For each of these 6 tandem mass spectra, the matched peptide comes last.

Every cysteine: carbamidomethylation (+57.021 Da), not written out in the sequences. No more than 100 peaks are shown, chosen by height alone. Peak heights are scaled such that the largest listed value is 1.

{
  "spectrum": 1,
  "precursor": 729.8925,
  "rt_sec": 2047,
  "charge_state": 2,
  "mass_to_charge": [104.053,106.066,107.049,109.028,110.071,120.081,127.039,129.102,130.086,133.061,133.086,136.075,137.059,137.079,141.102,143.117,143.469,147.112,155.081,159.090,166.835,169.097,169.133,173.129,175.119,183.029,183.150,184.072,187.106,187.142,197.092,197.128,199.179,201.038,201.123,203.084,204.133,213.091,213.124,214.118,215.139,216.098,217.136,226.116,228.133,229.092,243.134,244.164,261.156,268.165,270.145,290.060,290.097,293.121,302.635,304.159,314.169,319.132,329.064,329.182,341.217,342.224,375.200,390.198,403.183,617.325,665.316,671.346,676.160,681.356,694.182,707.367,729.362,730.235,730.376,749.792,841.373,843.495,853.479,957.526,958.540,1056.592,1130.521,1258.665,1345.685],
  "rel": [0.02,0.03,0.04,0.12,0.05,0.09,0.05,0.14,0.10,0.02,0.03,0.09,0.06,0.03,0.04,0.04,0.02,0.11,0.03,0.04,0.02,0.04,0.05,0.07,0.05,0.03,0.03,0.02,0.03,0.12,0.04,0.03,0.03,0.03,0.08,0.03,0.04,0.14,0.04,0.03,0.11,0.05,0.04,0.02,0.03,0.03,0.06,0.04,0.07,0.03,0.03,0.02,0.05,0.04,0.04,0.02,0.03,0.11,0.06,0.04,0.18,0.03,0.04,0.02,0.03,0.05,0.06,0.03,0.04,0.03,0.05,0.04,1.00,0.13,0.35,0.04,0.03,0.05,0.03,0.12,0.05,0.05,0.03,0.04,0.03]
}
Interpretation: LSSDVNILELAER - firm, 99%
Fragment assignments: 173.129 (a(2)), 175.119 (y(1)), 201.123 (b(2)), 270.145 (b(3)-H2O), 304.159 (y(2)), 375.200 (y(3)), 403.183 (b(4)), 617.325 (y(5)), 843.495 (y(7)), 957.526 (y(8)), 1056.592 (y(9)), 1258.665 (y(11)), 1345.685 (y(12))

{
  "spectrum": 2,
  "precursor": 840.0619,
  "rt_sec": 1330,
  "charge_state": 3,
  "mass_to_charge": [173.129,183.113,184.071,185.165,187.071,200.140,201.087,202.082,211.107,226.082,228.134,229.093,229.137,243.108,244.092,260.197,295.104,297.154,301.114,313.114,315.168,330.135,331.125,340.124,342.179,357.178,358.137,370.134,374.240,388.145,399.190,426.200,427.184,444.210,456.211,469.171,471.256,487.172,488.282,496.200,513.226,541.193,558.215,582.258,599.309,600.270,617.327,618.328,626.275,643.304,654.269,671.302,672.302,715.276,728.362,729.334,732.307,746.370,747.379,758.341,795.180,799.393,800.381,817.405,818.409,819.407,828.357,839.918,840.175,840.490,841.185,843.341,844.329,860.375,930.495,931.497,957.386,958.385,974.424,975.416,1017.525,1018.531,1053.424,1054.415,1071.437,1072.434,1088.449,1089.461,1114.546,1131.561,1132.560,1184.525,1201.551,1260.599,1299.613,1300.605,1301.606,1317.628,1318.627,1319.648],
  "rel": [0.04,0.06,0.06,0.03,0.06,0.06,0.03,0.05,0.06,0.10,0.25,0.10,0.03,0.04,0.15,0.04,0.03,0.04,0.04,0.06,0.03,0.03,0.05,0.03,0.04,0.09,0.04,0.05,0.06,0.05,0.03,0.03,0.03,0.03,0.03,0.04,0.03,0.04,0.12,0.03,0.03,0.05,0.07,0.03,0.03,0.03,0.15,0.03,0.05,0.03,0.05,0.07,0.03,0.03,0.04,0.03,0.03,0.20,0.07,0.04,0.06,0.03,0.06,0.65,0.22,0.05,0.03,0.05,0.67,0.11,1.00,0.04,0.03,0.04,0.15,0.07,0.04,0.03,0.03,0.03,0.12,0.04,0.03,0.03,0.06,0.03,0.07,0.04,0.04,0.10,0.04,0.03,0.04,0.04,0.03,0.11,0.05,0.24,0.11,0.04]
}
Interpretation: INESSSNQNNIGENSIAEENNIK - firm, 99%
Fragment assignments: 184.071 (internal SN-H2O), 187.071 (internal GE), 200.140 (a(2)), 201.087 (internal AE), 202.082 (internal SN), 211.107 (b(2)-NH3), 226.082 (internal NE-H2O), 228.134 (b(2)), 229.093 (internal NN), 229.137 (b(2) isotope), 243.108 (internal NQ), 244.092 (internal NE), 260.197 (y(2)), 297.154 (internal NSI-H2O), 301.114 (internal GEN), 313.114 (internal NES-H2O), 315.168 (internal NSI), 331.125 (internal NES), 340.124 (internal ENN-H2O), 342.179 (internal NNI), 357.178 (b(3)), 358.137 (internal ENN), 374.240 (y(3)), 388.145 (internal GENS), 426.200 (b(4)-H2O), 427.184 (b(4)-NH3), 444.210 (b(4)), 471.256 (y(4)-NH3), 488.282 (y(4)), 513.226 (b(5)-H2O), 599.309 (y(5)-H2O), 600.270 (b(6)-H2O), 617.327 (y(5)), 618.328 (y(5) isotope), 728.362 (y(6)-H2O), 729.334 (y(6)-NH3), 732.307 (b(7)), 746.370 (y(6)), 747.379 (y(6) isotope), 799.393 (y(7)-H2O), 800.381 (y(7)-NH3), 817.405 (y(7)), 818.409 (y(7) isotope), 819.407 (y(7) 2nd isotope), 843.341 (b(8)-NH3), 860.375 (b(8)), 930.495 (y(8)), 931.497 (y(8) isotope), 957.386 (b(9)-NH3), 958.385 (b(9)-NH3 isotope), 974.424 (b(9)), 1017.525 (y(9)), 1018.531 (y(9) isotope), 1071.437 (b(10)-NH3), 1072.434 (b(10)-NH3 isotope), 1088.449 (b(10)), 1089.461 (b(10) isotope), 1114.546 (y(10)-NH3), 1131.561 (y(10)), 1132.560 (y(10) isotope), 1184.525 (b(11)-NH3), 1201.551 (b(11)), 1260.599 (y(11)), 1299.613 (y(12)-H2O), 1300.605 (y(12)-NH3), 1301.606 (y(12)-NH3 isotope), 1317.628 (y(12)), 1318.627 (y(12) isotope)

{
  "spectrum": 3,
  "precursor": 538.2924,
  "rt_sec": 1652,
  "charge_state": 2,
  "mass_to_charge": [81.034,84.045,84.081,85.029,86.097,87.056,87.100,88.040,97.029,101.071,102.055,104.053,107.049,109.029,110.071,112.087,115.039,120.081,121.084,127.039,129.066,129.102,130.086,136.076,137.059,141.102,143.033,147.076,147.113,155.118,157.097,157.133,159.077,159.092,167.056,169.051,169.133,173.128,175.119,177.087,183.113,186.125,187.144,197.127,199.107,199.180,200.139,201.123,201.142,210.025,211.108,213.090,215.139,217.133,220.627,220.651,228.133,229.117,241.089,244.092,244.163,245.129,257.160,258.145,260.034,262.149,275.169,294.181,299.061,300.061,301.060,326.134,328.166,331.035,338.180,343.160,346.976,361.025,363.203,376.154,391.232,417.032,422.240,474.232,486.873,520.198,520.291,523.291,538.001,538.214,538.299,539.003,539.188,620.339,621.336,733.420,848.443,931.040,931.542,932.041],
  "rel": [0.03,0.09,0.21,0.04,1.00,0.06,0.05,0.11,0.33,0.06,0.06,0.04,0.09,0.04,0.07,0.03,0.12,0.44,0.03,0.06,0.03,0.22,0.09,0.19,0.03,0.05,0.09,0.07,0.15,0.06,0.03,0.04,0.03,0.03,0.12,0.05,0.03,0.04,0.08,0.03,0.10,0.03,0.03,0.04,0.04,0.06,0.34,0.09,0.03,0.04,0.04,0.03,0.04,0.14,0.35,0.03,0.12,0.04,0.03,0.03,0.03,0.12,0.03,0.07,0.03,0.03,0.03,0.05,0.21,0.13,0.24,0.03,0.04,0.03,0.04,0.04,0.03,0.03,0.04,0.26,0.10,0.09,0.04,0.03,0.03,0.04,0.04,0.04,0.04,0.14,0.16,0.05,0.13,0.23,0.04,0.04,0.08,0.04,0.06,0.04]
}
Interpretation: NIDIPTFQK - firm, 99%
Fragment assignments: 84.045 (imm Q-NH3), 84.081 (imm K-NH3), 86.097 (imm L/I), 87.056 (a(1)), 87.100 (imm L/I isotope), 88.040 (imm D), 101.071 (imm Q), 120.081 (imm F), 121.084 (imm F isotope), 129.102 (y(1)-H2O), 130.086 (y(1)-NH3), 147.113 (y(1)), 200.139 (a(2)), 201.142 (a(2) isotope), 211.108 (b(2)-NH3), 228.133 (b(2)), 257.160 (y(2)-H2O), 258.145 (y(2)-NH3), 262.149 (y(4)++), 275.169 (y(2)), 326.134 (b(3)-NH3), 343.160 (b(3)), 422.240 (y(3)), 474.232 (internal PTFQ), 523.291 (y(4)), 620.339 (y(5)), 621.336 (y(5) isotope), 733.420 (y(6)), 848.443 (y(7))

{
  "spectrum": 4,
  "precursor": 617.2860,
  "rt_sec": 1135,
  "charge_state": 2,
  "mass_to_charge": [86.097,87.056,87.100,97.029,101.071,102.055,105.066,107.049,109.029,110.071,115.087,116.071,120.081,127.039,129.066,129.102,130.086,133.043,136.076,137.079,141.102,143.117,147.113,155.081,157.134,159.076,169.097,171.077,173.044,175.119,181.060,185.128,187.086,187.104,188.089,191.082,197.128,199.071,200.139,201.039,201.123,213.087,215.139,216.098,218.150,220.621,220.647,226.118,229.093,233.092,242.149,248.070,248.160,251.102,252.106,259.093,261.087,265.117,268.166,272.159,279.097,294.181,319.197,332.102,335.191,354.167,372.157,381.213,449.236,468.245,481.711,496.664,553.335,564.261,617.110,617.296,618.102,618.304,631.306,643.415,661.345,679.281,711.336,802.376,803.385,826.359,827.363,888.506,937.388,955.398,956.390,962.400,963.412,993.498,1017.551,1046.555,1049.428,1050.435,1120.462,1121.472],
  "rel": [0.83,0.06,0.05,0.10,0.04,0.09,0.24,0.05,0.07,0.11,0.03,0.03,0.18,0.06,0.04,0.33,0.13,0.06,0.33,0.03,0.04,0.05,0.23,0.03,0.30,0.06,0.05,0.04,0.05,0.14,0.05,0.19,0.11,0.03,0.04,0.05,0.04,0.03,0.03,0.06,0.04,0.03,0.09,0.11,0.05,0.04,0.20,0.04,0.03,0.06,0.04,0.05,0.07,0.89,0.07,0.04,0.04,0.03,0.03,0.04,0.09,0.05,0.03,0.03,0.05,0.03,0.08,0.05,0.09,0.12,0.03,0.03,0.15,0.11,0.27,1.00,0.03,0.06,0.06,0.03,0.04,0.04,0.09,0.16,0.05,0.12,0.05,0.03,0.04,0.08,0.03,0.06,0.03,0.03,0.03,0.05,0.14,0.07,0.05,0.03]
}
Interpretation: LASCGNYSSFK - good, 90%
Fragment assignments: 86.097 (imm L/I), 87.056 (imm N), 87.100 (imm L/I isotope), 120.081 (imm F), 129.102 (y(1)-H2O), 130.086 (y(1)-NH3), 133.043 (imm C(cam)), 136.076 (imm Y), 137.079 (imm Y isotope), 147.113 (y(1)), 157.134 (a(2)), 185.128 (b(2)), 272.159 (b(3)), 294.181 (y(2)), 332.102 (internal CGN), 381.213 (y(3)), 468.245 (y(4)), 481.711 (y(8)++), 631.306 (y(5)), 802.376 (y(7)), 803.385 (y(7) isotope), 962.400 (y(8)), 963.412 (y(8) isotope), 1049.428 (y(9)), 1050.435 (y(9) isotope), 1120.462 (y(10)), 1121.472 (y(10) isotope)

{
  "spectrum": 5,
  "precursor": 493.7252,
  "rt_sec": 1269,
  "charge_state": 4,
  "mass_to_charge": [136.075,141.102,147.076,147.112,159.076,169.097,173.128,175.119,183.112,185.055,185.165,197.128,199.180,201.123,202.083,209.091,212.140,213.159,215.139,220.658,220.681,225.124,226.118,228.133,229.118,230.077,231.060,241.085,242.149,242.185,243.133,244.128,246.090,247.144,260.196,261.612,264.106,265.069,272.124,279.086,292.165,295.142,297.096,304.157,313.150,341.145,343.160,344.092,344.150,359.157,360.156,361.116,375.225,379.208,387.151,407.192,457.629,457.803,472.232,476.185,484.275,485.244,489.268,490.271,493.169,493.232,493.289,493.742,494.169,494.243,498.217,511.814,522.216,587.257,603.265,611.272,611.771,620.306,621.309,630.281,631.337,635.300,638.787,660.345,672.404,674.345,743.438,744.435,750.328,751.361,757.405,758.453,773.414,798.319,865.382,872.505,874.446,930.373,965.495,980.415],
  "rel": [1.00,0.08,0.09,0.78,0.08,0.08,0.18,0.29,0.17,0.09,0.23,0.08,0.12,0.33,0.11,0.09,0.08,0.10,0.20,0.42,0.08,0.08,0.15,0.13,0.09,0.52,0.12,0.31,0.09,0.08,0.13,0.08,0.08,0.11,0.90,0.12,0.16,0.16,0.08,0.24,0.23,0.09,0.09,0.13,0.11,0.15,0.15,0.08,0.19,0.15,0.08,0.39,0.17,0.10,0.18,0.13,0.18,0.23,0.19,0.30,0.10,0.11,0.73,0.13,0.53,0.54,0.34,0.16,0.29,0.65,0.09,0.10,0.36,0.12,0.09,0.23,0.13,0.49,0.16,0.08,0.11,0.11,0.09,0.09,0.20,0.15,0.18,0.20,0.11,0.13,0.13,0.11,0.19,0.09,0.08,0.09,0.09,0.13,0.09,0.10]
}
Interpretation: YKDDLDNKDNMMNDIK - firm, 99%
Fragment assignments: 136.075 (imm Y), 147.112 (y(1)), 242.185 (y(2)-H2O), 260.196 (y(2)), 261.612 (b(4)++), 292.165 (b(2)), 343.160 (internal LDN), 359.157 (internal KDD), 361.116 (internal DNM), 375.225 (y(3)), 407.192 (b(3)), 489.268 (y(4)), 490.271 (y(4) isotope), 522.216 (b(4)), 603.265 (y(10)-NH3++), 611.272 (b(10)++), 611.771 (b(10)++ isotope), 620.306 (y(5)), 621.309 (y(5) isotope), 635.300 (b(5)), 750.328 (b(6)), 865.382 (y(7)), 980.415 (y(8))

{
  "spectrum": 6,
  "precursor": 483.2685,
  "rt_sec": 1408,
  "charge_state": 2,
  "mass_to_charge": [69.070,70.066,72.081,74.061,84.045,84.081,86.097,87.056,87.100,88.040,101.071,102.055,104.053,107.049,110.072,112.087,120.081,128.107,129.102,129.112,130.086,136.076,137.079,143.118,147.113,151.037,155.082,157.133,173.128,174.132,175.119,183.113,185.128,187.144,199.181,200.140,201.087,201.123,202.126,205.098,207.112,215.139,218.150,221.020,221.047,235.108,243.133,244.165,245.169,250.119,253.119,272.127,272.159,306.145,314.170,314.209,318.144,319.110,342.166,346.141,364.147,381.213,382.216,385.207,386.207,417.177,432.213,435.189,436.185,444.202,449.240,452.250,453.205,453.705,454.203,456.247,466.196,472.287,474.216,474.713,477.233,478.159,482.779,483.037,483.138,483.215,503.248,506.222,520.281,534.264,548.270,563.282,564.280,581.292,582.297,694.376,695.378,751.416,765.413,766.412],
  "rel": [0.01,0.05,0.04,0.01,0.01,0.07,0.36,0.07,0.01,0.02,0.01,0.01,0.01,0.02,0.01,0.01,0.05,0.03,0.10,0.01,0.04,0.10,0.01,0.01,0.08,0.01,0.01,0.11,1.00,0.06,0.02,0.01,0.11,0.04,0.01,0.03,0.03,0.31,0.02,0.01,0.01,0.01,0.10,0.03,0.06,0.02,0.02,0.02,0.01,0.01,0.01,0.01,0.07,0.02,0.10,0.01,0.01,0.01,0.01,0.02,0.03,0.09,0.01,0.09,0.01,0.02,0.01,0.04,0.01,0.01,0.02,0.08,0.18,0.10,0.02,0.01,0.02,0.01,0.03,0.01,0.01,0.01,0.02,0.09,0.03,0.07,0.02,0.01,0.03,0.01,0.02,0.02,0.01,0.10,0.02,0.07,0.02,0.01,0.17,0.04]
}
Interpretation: SLAIEAYAK - firm, 99%
Fragment assignments: 84.045 (imm E-H2O), 84.081 (imm K-NH3), 86.097 (imm L/I), 87.100 (imm L/I isotope), 102.055 (imm E), 129.102 (y(1)-H2O), 130.086 (y(1)-NH3), 136.076 (imm Y), 137.079 (imm Y isotope), 147.113 (y(1)), 157.133 (internal LA-CO), 173.128 (a(2)), 174.132 (a(2) isotope), 183.113 (b(2)-H2O), 185.128 (internal LA), 200.140 (y(2)-H2O), 201.087 (internal EA), 201.123 (b(2)), 202.126 (b(2) isotope), 207.112 (internal AY-CO), 215.139 (internal IE-CO), 218.150 (y(2)), 235.108 (internal AY), 243.133 (internal IE), 244.165 (a(3)), 272.159 (b(3)), 306.145 (internal AYA), 314.170 (internal AIE), 346.141 (internal EAY-H2O), 364.147 (internal EAY), 381.213 (y(3)), 382.216 (y(3) isotope), 385.207 (internal AIEA), 386.207 (internal AIEA isotope), 435.189 (internal EAYA), 452.250 (y(4)), 477.233 (internal IEAY), 563.282 (y(5)-H2O), 564.280 (y(5)-H2O isotope), 581.292 (y(5)), 582.297 (y(5) isotope), 694.376 (y(6)), 695.378 (y(6) isotope), 765.413 (y(7)), 766.412 (y(7) isotope)

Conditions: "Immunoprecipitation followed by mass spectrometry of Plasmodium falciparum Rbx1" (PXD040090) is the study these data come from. This sample is of Plasmodium falciparum 3D7 origin. Recorded for this sample: treatment: Myc-Trap immunoprecipitation; extract: anti-Myc immunoprecipitate eluate. Enzymatic digestion was performed using trypsin. MS/MS on Q Exactive HF, fragmentation by HCD.